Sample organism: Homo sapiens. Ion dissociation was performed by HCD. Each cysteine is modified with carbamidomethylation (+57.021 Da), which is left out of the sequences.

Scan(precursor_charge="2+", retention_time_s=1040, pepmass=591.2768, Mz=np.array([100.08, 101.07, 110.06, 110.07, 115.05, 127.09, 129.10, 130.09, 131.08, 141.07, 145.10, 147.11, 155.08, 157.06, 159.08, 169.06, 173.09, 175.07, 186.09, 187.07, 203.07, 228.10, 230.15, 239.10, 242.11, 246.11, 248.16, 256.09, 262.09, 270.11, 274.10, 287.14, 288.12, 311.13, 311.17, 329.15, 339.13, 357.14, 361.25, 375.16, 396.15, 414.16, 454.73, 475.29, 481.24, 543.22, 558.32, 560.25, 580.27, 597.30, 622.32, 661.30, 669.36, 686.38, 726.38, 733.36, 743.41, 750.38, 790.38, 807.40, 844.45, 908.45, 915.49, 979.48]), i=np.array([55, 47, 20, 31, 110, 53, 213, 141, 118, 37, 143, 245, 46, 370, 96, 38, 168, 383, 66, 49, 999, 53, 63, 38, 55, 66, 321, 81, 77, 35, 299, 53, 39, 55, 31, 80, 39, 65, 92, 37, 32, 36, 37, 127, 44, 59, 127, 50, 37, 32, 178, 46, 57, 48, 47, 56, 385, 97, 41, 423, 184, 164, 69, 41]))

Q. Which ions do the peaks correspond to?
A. 101.07 [Q immonium], 129.10 [y1-18], 130.09 [y1-17], 131.08 [internal TG-28], 141.07 [internal TG-18], 145.10 [internal AT-28], 147.11 [y1], 155.08 [internal AT-18], 159.08 [internal TG], 173.09 [internal AT], 175.07 [a2], 186.09 [internal GQ], 187.07 [internal DA], 203.07 [b2], 230.15 [y2-18], 246.11 [a3], 248.16 [y2], 256.09 [b3-18], 262.09 [internal M[+15.9949]N], 270.11 [internal DAT-18], 274.10 [b3], 287.14 [internal TGQ], 288.12 [internal DAT], 357.14 [b4-18], 361.25 [y3], 414.16 [b5-18], 454.73 [y8^2], 475.29 [y4], 481.24 [y9-18^2], 558.32 [y5-64], 622.32 [y5], 686.38 [y6-64], 733.36 [y6-17], 743.41 [y7-64], 750.38 [y6], 790.38 [y7-17], 807.40 [y7], 844.45 [y8-64], 908.45 [y8], 915.49 [y9-64], 979.48 [y9]

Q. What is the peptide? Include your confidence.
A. SDATGQM[+15.9949]NLTK
Reliability: very strong, 99%

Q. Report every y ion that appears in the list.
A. y1, y2, y3, y4, y5, y6, y7, y8 and y9.

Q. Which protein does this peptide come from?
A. Macrophage-capping protein (CAPG, P40121), residues 255 to 265.